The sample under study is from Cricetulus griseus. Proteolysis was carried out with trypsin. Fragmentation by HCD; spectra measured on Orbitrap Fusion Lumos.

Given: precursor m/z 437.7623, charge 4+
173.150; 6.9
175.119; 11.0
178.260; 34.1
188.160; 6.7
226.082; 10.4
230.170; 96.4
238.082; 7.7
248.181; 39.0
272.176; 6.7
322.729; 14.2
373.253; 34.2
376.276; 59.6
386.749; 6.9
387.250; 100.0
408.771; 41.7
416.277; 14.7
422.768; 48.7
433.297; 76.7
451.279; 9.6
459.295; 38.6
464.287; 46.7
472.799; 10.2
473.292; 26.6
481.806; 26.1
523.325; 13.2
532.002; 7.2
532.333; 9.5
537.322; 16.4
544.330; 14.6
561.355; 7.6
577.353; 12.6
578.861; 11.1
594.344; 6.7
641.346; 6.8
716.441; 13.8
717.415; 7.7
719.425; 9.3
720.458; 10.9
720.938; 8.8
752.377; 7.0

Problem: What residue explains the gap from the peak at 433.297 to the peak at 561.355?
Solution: Gap: 128.058 | Match: glutamine (Q) | Residue mass: 128.059

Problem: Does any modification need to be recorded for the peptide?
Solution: Yes, the peptide bears a TMT 6/10/11-plex tag on the N-terminus, a TMT 6/10/11-plex tag on K1 and a TMT 6/10/11-plex tag on K10.

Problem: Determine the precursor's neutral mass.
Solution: 1747.020 Da, obtained as 4 × (m/z − 1.00728).

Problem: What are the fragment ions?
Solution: 376.28 (y1) | 433.30 (y2) | 561.36 (y3) | 322.73 (b2^2) | 387.25 (b3^2) | 422.77 (b4^2) | 473.29 (b5^2) | 537.32 (b6^2) | 594.34 (b7^2) | 544.33 (y3-NH3) | 464.29 (b5-H2O^2) | 230.17 (intact tag)

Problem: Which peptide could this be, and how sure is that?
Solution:
#1 [+229.1629]-K[+229.1629]GEATQNQGK[+229.1629]: 0.99

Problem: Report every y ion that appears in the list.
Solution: y1, y2 and y3.

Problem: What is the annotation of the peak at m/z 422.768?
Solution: Identity of m/z 422.768: b4^2 - the first 4 residues (KGEA), charge 2+.

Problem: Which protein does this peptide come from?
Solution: Ribosome-binding protein 1 (I79_001876, G3GVX1), residues 476 to 485 (not unique: other genes encoding it, 3).

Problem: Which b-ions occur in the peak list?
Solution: b2, b3, b4, b5, b6 and b7.